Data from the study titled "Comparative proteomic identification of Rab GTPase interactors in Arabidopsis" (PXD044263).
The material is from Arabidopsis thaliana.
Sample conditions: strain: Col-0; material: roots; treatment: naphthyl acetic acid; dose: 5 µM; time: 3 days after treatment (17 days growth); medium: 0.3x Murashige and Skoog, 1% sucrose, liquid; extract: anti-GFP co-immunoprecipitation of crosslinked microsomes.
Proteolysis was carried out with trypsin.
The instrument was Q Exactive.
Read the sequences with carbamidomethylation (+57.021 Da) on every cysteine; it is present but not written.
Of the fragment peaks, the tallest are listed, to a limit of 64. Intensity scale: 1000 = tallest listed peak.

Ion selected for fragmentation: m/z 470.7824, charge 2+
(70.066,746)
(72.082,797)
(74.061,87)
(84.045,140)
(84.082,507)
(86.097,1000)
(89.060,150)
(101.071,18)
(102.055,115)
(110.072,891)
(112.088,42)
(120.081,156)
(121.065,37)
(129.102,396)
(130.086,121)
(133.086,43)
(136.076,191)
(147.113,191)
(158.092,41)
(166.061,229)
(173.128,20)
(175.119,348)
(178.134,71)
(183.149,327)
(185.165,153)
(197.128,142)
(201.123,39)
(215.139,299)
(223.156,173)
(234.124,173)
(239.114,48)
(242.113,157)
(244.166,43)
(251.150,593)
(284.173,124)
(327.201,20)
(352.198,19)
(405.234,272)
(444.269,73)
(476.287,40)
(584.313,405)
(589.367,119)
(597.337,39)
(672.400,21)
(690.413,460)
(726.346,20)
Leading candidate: LHTILTSR
Match probability: 95%
Next best: n/a
Mods: none; Chemical formula: C41H73N13O12; Monoisotopic mass: 939.5502 Da; Precursor error: +0.1 ppm; Cleavages seen: 4 of 7; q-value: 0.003; Order not fixed by the main ion series: L1-H2, L5-S7
Ions assigned: 74.061 -> immonium T, 86.097 -> immonium L/I, 110.072 -> immonium H, 112.088 -> immonium R-NH3, 158.092 -> y1-NH3, 175.119 -> y1, 223.156 -> a2, 251.150 -> b2, 352.198 -> b3, 405.234 -> y7-H2O++, 476.287 -> y4, 589.367 -> y5, 672.400 -> y6-H2O, 690.413 -> y6